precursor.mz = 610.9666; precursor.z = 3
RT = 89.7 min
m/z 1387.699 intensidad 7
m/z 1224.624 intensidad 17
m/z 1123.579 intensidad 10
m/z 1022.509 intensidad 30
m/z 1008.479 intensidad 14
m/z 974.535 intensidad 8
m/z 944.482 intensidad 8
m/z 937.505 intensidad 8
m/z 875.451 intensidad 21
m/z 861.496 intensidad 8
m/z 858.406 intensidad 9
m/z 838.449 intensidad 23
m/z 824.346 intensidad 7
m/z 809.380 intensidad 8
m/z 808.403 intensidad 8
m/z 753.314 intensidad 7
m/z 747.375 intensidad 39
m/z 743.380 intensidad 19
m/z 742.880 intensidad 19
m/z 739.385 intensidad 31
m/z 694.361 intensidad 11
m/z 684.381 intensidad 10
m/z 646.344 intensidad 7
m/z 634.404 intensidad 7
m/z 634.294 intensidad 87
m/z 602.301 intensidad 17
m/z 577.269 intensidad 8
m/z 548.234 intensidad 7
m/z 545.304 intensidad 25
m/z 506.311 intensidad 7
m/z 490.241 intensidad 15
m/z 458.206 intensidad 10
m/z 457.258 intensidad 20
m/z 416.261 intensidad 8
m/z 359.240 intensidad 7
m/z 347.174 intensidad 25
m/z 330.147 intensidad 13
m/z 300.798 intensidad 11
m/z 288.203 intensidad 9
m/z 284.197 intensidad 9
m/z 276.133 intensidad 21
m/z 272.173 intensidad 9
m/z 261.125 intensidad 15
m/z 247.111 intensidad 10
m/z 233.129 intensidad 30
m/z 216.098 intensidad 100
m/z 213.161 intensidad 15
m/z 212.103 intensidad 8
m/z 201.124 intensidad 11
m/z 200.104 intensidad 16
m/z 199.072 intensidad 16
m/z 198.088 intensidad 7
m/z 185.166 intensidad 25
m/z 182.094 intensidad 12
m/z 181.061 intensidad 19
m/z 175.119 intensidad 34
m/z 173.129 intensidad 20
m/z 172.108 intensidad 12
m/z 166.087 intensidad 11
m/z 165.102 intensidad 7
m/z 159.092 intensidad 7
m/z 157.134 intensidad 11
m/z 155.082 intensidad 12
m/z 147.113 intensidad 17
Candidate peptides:
1. SQMPYTDAVVH[+57.0215]EIQR [90%]
Mods: carbamidomethylation on H11; Formula: C78H123N23O26S; Calculated monoisotopic mass: 1829.8730 Da; Share of listed intensity explained: 32%; Backbone bonds with an ion: 10 of 14; Source protein: Cytochrome P450 2C11 (Cyp2c11, P08683)
Ions assigned:
* 175.12 = y1
* 416.26 = y3
* 545.30 = y4
* 739.39 = y5
* 838.45 = y6
* 1123.58 = y9
* 1224.62 = y10
* 1387.70 = y11
* 694.36 = y11²⁺
* 742.88 = y12²⁺
* 808.40 = y13²⁺
* 216.10 = b2
* 198.09 = b2-H2O
* 199.07 = b2-NH3
* 548.23 = int. PYTDA
* 743.38 = y12²⁺+i

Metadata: Organism(s): Rattus norvegicus. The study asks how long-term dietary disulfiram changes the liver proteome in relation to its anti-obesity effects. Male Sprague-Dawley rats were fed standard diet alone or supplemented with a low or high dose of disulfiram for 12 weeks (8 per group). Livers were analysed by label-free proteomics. Conditions of this sample: strain: Sprague-Dawley; material: liver; treatment: disulfiram; dose: 100 mg/kg body weight; medium: standard diet; time: 12 weeks. For digestion, trypsin was used. MS/MS on Q Exactive, fragmentation by HCD.